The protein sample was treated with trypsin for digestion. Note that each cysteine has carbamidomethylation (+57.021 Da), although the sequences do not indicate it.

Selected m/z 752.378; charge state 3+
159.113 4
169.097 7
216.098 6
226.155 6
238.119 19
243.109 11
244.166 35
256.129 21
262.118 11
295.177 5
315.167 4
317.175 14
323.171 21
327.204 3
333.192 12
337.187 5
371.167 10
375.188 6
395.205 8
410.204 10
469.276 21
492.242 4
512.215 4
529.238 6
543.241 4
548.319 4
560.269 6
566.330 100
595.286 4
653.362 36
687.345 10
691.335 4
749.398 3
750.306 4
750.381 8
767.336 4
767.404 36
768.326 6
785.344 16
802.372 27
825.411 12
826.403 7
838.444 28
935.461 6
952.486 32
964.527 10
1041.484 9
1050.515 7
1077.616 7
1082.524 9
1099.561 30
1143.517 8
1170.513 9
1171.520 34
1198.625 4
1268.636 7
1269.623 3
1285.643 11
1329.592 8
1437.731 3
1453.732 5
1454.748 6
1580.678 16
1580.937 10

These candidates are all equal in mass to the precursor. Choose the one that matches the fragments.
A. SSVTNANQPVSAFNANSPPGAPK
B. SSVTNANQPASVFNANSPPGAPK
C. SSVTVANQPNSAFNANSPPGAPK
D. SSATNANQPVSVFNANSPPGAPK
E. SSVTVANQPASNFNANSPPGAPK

B fits best. The number of matched b and y ions is 12 for A, 14 for B, 9 for C, 10 for D and 9 for E.

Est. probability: 0.90
Ions assigned: 169.097 [int. PA], 216.098 [int. TN], 226.155 [y2-H2O], 243.109 [int. NQ], 244.166 [y2], 256.129 [b3-H2O], 262.118 [int. FN], 315.167 [int. VTN], 323.171 [int. PPGA], 375.188 [b4], 469.276 [y5], 543.241 [b6-NH3], 560.269 [b6], 566.330 [y6], 653.362 [y7], 749.398 [y8-H2O], 750.381 [y8-NH3], 767.404 [y8], 785.344 [b8-NH3], 802.372 [b8], 838.444 [y9], 935.461 [y10-NH3], 952.486 [y10], 1082.524 [y11-NH3], 1099.561 [y11], 1198.625 [y12], 1268.636 [y13-NH3], 1285.643 [y13], 1453.732 [y15], 1454.748 [y15 13C]